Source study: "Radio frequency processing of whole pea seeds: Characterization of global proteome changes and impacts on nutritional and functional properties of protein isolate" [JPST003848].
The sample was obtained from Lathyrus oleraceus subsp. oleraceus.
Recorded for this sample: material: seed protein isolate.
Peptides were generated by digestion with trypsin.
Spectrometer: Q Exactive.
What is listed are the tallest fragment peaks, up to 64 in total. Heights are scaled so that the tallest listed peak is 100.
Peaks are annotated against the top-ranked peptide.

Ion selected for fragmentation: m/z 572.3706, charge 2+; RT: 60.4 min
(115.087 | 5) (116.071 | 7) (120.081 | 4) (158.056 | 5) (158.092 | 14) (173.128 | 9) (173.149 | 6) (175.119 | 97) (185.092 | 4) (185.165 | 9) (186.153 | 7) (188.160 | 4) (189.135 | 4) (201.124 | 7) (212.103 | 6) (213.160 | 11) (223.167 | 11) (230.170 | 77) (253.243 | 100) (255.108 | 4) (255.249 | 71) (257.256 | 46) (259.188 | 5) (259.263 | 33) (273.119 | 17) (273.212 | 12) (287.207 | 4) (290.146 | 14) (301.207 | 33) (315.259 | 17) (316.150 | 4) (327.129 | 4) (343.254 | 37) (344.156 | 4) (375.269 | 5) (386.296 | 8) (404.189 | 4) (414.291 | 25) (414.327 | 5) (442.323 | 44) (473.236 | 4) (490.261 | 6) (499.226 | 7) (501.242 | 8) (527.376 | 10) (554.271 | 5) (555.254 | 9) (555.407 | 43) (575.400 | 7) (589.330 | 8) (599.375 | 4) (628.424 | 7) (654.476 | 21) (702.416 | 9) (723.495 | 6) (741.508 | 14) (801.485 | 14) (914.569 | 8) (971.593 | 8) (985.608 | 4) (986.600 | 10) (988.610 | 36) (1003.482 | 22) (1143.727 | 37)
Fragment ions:
mz,ion
175.12,y_1 +R
290.15,y_2 +D
490.26,y_4 +SL
589.33,y_5 +V
702.42,y_6 +I
801.49,y_7 +V
343.25,b_1 +[TMT6plex]-L
442.32,b_2 +V
555.41,b_3 +I
654.48,b_4 +V
741.51,b_5 +S
158.09,y_1-NH3
273.12,y_2-NH3
473.24,y_4-NH3
723.50,b_5-H2O
315.26,a_1
414.33,a_2
1143.73,prec
316.15,int. SLD
230.17,tag ion
Candidates, best first: {"[TMT6plex]-LVIVSLDR": 0.99}
Calculated monoisotopic mass: 1142.7226 Da
Bonds covered: 7 of 7
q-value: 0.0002
Organism: Pisum sativum
Precursor neutral mass: 1142.727 Da